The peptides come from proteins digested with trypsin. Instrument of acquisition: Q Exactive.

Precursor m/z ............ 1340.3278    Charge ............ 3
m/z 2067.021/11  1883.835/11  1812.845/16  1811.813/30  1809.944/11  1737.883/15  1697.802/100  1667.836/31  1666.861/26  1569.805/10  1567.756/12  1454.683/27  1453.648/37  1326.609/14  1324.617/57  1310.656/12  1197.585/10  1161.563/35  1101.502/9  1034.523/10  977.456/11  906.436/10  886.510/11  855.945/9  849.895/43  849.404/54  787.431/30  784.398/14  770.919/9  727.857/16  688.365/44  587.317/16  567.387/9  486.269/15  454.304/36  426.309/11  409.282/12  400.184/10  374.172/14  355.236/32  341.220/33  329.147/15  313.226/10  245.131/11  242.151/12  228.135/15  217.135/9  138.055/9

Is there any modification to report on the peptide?
Yes, namely carbamidomethylation on C7, oxidation on M9 and carbamidomethylation on C28.

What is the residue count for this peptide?
It contains 37 residues.

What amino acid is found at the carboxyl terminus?
K, lysine.

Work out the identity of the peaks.
internal PF-CO = 217.14 | b3 = 228.14 | internal GAL = 242.15 | internal PF = 245.13 | a4 = 313.23 | internal AQE = 329.15 | b4 = 341.22 | internal GALL = 355.24 | internal PFE = 374.17 | internal AAQE = 400.18 | a5 = 426.31 | b5 = 454.30 | y4 = 486.27 | b6 = 567.39 | y5 = 587.32 | y6 = 688.37 | b14^2 = 727.86 | b15^2 = 784.40 | y7 = 787.43 | y14^2 = 849.40 | y8 = 886.51 | y17^2 = 977.46 | y10 = 1161.56 | b11 = 1197.59 | b12 = 1310.66 | y11 = 1324.62 | y12 = 1453.65 | b16 = 1666.86 | y14 = 1697.80 | b17 = 1737.88 | y15 = 1811.81

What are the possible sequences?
{"VGALLLC(cam)DM(ox)AHISGLVAAQEAANPFEYC(cam)DVVTTTTHK": "near certain, 99%"}

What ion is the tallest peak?
Peak m/z 1697.802 -> y14: the last 14 residues (PFEYCDVVTTTTHK), charge 1+.